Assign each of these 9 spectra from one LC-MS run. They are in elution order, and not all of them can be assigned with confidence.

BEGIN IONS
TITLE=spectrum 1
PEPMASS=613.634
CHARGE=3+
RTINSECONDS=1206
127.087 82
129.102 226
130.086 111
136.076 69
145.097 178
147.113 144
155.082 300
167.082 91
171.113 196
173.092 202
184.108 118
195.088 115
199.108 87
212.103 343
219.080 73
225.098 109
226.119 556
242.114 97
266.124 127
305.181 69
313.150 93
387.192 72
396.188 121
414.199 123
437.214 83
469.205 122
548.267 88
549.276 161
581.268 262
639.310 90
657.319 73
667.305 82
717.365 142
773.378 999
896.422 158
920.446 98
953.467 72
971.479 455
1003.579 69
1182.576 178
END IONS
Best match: ATATSPQPNPTPQQN[Deamidated]GTK
Estimated probability: 0.85
Assignments: 129.102 (y1-18) | 130.086 (y1-17) | 145.097 (a2) | 147.113 (y1) | 155.082 (b2-18) | 171.113 (internal PT-28) | 173.092 (b2) | 184.108 (internal PN-28) | 199.108 (internal PT) | 212.103 (internal PN) | 226.119 (b3-18) | 266.124 (y5-17^2+) | 305.181 (y3) | 313.150 (internal SPQ) | 387.192 (y7^2+) | 414.199 (b5-18) | 437.214 (internal PQPN) | 469.205 (internal PQQN[Deamidated]) | 548.267 (y5) | 639.310 (b7-18) | 657.319 (b7) | 667.305 (internal PTPQQN[Deamidated]) | 773.378 (y7) | 953.467 (y9-18) | 971.479 (y9) | 1182.576 (y11)

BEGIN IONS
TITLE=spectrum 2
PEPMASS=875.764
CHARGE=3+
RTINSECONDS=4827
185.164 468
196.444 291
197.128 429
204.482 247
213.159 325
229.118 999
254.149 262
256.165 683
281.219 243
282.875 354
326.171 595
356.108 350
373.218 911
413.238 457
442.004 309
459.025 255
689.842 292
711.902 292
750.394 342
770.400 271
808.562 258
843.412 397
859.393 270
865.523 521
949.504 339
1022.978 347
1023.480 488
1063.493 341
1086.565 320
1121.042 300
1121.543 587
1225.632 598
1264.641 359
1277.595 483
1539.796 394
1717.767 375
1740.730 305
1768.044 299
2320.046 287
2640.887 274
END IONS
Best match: GVVEPVEVVDN[Deamidated]GDQTHTVNYVPTR
Estimated probability: 0.80
Assignments: 256.165 (b3) | 326.171 (internal VEP) | 373.218 (y3) | 859.393 (y15^2+) | 949.504 (y8) | 1022.978 (y18^2+) | 1023.480 (y18^2+ isotope) | 1086.565 (y9) | 1121.042 (y20^2+) | 1121.543 (b11-17) | 1717.767 (y15)

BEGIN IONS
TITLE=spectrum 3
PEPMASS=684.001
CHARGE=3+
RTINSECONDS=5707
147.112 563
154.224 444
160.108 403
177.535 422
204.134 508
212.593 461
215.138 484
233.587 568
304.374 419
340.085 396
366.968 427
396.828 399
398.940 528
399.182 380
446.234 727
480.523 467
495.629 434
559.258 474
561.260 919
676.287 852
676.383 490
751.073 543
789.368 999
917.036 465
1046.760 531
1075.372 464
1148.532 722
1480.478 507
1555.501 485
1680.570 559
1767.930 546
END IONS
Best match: ELLVRDDC[Carbamidomethyl]FILDN[Deamidated]GANGK
Estimated probability: 0.80
Competing matches: ELLVRDDC[Carbamidomethyl]FILDNGAN[Deamidated]GK (confidence 0.10)
The fragments leave the site open.
Assignments, assuming the first: 147.112 (y1) | 204.134 (y2) | 215.138 (a2) | 446.234 (y5) | 561.260 (y6) | 676.287 (y7) | 789.368 (y8) | 1148.532 (b9)

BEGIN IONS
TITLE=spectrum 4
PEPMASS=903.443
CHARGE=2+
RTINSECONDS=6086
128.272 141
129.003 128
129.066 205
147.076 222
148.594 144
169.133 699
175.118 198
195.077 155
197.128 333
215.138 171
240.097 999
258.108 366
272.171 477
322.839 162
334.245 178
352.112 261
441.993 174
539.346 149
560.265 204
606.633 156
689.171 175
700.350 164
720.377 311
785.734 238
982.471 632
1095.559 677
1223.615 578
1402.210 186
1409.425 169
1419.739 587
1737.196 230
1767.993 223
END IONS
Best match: EQEPVGAIFDTETLEK
Estimated probability: 0.90
Assignments: 129.066 (internal GA) | 169.133 (internal PV-28) | 197.128 (internal PV) | 215.138 (internal TL) | 240.097 (b2-18) | 258.108 (b2) | 720.377 (y6) | 982.471 (y8) | 1095.559 (y9) | 1223.615 (y11) | 1419.739 (y13)

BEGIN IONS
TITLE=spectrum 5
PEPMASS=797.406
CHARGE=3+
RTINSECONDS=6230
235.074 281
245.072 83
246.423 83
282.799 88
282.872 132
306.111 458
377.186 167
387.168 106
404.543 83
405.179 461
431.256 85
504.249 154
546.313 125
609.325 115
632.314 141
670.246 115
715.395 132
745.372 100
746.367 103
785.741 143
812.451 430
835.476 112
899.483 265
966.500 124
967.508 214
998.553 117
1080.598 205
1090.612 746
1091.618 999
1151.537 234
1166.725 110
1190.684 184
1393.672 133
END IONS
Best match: KDVSSLDSFGNLEVSPPVTVN[Deamidated]GK
Estimated probability: 0.75
Assignments: 632.314 (b12^2+) | 715.395 (y7) | 745.372 (b7) | 746.367 (b14^2+) | 812.451 (y8) | 899.483 (y9) | 998.553 (y10)

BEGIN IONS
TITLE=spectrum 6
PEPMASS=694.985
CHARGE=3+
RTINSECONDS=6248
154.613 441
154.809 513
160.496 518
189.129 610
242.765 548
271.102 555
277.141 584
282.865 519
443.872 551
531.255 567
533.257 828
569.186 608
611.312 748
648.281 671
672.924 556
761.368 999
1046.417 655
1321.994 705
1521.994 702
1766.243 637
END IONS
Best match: QAMLSPEEC[Carbamidomethyl]YILDN[Deamidated]GVDK
Estimated probability: 0.70
Assignments: 531.255 (b5) | 533.257 (y5) | 648.281 (y6) | 761.368 (y7) | 1046.417 (b9)

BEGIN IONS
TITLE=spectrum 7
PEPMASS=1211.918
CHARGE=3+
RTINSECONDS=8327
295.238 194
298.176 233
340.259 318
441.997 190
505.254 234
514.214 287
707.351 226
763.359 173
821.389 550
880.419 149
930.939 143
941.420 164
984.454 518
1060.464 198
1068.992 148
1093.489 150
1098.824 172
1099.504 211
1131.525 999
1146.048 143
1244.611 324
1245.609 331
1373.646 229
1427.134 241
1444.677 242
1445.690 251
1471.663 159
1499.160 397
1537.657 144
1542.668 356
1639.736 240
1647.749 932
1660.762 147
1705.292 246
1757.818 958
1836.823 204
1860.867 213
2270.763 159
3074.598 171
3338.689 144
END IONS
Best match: ILIPLSGSSGETNEVQQTPSEAEIFYNTTGC[Carbamidomethyl]LR plus a sodium ion in place of a proton (+21.982 Da), site not determined
Estimated probability: 0.40
Assignments: 298.176 (internal PLS) | 340.259 (b3) | 505.254 (y4) | 514.214 (internal PSEAE) | 707.351 (y6) | 821.389 (y7) | 984.454 (y8) | 1098.824 (y30^3+) | 1131.525 (y9) | 1244.611 (y10) | 1245.609 (y10 isotope) | 1373.646 (y11) | 1427.134 (y25^2+) | 1444.677 (y12) | 1445.690 (y12 isotope) | 1499.160 (y27^2+) | 1542.668 (y28^2+) | 1647.749 (y30^2+) | 1660.762 (y14) | 1757.818 (y15)

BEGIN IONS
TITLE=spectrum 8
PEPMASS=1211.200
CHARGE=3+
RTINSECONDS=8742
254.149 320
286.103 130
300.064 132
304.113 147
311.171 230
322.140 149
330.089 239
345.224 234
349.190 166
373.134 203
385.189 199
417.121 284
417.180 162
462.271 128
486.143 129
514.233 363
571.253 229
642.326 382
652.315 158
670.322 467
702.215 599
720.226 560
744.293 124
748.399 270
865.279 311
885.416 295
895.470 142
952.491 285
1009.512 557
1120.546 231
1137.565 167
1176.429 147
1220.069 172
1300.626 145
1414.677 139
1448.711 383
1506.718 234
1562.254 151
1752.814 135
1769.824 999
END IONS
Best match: C[Pyro-carbamidomethyl]WSSDTYNPVPGVMEGVPSGNNYQGGFGTQLMAK
Estimated probability: 0.40
Assignments: 254.149 (internal VPG) | 286.103 (internal SDT-18) | 304.113 (internal SDT) | 311.171 (internal NPV) | 330.089 (b2) | 349.190 (y3) | 385.189 (internal PGVM) | 417.121 (b3) | 417.180 (internal GVME) | 462.271 (y4) | 486.143 (b4-18) | 514.233 (internal PGVME) | 571.253 (internal PGVMEG) | 702.215 (b6-18) | 720.226 (b6) | 748.399 (y7) | 865.279 (b7-18) | 885.416 (y17^2+) | 895.470 (y8) | 952.491 (y9) | 1009.512 (y10) | 1120.546 (y11-17) | 1137.565 (y11) | 1176.429 (b10-17) | 1220.069 (y24^2+) | 1300.626 (y12) | 1414.677 (y13) | 1752.814 (y17-17) | 1769.824 (y17)

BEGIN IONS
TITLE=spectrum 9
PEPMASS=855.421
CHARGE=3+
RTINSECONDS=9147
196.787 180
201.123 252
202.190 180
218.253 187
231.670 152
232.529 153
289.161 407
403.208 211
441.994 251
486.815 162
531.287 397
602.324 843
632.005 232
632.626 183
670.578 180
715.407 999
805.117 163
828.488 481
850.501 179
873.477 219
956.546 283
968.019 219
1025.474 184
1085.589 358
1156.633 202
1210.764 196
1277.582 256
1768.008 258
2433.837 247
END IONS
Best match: PNMSDLGQSLYAMAEQLIALENR
Estimated probability: 0.90
Assignments: 201.123 (internal SL) | 289.161 (y2) | 531.287 (y4) | 602.324 (y5) | 715.407 (y6) | 828.488 (y7) | 956.546 (y8) | 1025.474 (b10-18) | 1085.589 (y9) | 1156.633 (y10) | 1277.582 (b12)

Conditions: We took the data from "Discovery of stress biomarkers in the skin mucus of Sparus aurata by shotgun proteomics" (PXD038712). Origin (species): Sparus aurata. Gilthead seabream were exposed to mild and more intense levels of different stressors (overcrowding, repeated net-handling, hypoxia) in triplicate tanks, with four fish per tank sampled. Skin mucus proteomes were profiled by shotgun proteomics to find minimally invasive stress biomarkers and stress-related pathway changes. Experimental condition: material: skin mucus; treatment: hypoxia. Enzyme used for proteolysis: trypsin. Measured on Q Exactive.